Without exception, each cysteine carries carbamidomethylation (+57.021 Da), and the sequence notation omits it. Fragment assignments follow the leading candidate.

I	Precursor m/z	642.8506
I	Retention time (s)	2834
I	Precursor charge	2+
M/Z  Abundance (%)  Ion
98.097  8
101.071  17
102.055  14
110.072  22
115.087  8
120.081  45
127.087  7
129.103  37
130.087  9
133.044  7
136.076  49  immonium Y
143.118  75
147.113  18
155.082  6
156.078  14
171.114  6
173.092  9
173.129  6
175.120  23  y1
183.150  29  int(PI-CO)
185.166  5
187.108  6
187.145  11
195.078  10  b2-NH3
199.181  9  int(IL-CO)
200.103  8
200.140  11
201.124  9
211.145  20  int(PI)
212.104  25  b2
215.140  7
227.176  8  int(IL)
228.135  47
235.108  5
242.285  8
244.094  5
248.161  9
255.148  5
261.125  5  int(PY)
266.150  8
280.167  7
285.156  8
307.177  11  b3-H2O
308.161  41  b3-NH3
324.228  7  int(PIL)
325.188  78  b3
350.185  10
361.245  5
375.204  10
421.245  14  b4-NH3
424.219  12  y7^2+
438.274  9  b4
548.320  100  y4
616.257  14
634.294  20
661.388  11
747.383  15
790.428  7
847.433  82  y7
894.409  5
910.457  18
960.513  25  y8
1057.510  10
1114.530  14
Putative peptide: NPILPSDPYLR
How sure: near certain, 99%
Chemical formula: C59H93N15O17 | Matched intensity: 48% | Backbone bonds with an ion: 5 of 10 | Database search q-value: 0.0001 | Measured neutral mass: 1283.687 Da

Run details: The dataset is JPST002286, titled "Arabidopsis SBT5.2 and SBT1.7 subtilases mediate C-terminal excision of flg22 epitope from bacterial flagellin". Sample conditions: organism: Arabidopsis thaliana; strain: Columbia; material: submerged culture medium; genotype: wild type; medium: B5 liquid medium with 1% sucrose; extract: Lys-C/trypsin digest. Digestion protease: trypsin. Data were collected with HCD fragmentation on Q Exactive.